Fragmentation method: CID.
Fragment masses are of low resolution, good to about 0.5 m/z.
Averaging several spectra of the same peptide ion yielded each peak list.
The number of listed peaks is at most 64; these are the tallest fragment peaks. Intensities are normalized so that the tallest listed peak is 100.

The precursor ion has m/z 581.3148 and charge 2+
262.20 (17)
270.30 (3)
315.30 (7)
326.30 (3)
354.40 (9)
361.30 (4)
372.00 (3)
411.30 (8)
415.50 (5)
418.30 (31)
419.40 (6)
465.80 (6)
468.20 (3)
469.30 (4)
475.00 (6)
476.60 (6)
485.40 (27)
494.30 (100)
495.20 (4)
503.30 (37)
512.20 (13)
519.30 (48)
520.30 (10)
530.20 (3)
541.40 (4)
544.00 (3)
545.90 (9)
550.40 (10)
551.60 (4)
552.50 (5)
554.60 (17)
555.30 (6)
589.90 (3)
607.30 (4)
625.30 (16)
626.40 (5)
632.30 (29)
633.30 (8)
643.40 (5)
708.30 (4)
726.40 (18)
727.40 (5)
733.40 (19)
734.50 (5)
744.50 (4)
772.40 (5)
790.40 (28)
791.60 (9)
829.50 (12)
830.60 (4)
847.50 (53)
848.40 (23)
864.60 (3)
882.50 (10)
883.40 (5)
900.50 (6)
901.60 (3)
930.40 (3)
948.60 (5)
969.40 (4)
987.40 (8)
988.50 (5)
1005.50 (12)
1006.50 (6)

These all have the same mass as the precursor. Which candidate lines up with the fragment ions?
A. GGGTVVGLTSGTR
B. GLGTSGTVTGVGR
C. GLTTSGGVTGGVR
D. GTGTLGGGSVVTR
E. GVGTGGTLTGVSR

Answer: E

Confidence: 99%
Assignments: 262.20 is y2, 361.30 is y3, 418.30 is y4, 519.30 is y5, 632.30 is y6, 733.40 is y7, 790.40 is y8, 847.50 is y9, 948.60 is y10, 1005.50 is y11, 503.30 is y11²⁺, 315.30 is b4, 530.20 is b7, 643.40 is b8, 744.50 is b9, 900.50 is b11, 987.40 is b12, 772.40 is y8-H2O, 829.50 is y9-H2O, 930.40 is y10-H2O, 494.30 is y11-H2O²⁺, 411.30 is b6-H2O, 512.20 is b7-H2O, 625.30 is b8-H2O, 726.40 is b9-H2O, 882.50 is b11-H2O, 969.40 is b12-H2O, 419.40 is y4 iso1, 520.30 is y5 iso1, 626.40 is b8-H2O iso1, 633.30 is y6 iso1, 727.40 is b9-H2O iso1, 734.50 is y7 iso1, 791.60 is y8 iso1, 830.60 is y9-H2O iso1, 848.40 is y9 iso1, 883.40 is b11-H2O iso1, 901.60 is b11 iso1, 1006.50 is y11 iso1